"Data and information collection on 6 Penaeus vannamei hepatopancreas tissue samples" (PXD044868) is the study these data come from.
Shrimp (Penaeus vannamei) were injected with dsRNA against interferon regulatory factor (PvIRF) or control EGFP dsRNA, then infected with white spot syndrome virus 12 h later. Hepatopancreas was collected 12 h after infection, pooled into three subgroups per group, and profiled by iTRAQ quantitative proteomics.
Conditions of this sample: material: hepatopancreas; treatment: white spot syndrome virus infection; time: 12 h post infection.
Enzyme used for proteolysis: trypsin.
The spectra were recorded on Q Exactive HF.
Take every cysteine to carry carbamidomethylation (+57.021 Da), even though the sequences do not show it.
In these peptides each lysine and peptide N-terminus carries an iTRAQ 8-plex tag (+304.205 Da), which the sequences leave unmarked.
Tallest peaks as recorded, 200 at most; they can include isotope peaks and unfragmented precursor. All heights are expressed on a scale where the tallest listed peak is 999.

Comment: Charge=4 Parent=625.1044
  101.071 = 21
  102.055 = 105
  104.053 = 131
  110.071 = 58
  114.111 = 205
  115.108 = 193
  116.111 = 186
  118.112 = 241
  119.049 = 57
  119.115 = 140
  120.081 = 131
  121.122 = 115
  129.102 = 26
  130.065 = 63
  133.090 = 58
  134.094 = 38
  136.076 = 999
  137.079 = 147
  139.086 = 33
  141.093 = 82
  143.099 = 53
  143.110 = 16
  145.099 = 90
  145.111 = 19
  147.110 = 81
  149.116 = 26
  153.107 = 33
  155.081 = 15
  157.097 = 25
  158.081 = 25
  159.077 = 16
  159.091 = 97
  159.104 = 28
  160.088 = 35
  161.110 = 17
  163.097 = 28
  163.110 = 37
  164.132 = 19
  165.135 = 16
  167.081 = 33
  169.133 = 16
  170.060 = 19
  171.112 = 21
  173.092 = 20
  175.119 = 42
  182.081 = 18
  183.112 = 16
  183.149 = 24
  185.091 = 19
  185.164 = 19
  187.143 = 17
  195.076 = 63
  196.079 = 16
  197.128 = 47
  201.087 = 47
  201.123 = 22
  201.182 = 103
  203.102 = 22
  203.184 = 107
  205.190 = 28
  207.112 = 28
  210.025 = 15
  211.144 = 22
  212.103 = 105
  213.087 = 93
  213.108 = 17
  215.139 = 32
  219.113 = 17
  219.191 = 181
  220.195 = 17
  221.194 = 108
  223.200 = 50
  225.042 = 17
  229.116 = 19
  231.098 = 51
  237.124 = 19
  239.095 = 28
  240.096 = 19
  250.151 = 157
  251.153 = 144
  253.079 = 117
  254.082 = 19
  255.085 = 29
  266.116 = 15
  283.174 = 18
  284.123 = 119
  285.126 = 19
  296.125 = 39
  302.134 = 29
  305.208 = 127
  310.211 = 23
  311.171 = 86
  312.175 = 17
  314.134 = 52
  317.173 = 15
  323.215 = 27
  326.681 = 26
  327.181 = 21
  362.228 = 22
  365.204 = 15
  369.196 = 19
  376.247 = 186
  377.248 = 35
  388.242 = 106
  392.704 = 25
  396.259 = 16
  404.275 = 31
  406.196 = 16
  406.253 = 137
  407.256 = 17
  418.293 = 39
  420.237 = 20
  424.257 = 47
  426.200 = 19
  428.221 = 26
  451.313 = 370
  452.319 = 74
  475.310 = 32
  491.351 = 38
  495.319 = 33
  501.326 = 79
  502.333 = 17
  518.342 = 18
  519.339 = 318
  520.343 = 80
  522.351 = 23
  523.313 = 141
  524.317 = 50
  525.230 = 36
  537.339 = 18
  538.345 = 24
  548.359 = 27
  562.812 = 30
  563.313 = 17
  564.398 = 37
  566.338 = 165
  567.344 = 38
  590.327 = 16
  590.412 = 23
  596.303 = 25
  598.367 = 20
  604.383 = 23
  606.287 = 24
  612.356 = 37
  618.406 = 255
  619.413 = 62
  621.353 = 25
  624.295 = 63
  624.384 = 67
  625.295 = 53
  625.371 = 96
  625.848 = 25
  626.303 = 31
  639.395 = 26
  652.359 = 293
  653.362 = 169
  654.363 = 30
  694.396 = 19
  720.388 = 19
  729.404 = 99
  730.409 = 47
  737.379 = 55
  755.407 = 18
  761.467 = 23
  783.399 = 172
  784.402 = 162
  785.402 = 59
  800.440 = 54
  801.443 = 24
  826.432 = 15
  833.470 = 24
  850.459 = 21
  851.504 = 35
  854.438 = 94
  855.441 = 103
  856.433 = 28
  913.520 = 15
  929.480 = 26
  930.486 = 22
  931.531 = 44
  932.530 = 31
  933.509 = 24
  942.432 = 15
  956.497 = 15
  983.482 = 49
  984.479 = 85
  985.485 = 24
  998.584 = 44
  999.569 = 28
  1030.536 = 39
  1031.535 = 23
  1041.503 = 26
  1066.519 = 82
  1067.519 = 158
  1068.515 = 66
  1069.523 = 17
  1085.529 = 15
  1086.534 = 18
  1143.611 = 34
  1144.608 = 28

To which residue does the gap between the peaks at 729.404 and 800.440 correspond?
For a gap of 71.036, the match is alanine (A), with residue mass 71.037.

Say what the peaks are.
451.313 = y1 | 566.338 = y2 | 729.404 = y3 | 365.204 = y3++ | 800.440 = y4 | 929.480 = y5 | 1030.536 = y6 | 1143.611 = y7 | 406.253 = b1 | 519.339 = b2 | 618.406 = b3 | 931.531 = b6 | 501.326 = b2-H2O | 913.520 = b6-H2O | 590.412 = a3 | 284.123 = int(TEA-H2O) | 302.134 = int(TEA) | 310.211 = int(IVP) | 314.134 = int(PTD) | 624.295 = int(PTDPNV) | 102.055 = imm E | 136.076 = imm Y | 305.208 = intact tag | 114.111 = reporter ion | 115.108 = reporter ion | 116.111 = reporter ion | 118.112 = reporter ion | 119.115 = reporter ion | 121.122 = reporter ion | 137.079 = imm Y 13C | 285.126 = int(TEA-H2O) 13C | 407.256 = b1 13C | 452.319 = y1 13C | 502.333 = b2-H2O 13C | 520.343 = b2 13C | 567.344 = y2 13C | 619.413 = b3 13C | 625.295 = int(PTDPNV) 13C | 626.303 = int(PTDPNV) 13C2 | 730.409 = y3 13C | 801.443 = y4 13C | 930.486 = y5 13C | 932.530 = b6 13C | 1031.535 = y6 13C | 1144.608 = y7 13C

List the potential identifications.
TIVPTDPNVILTEAYDK (0.99)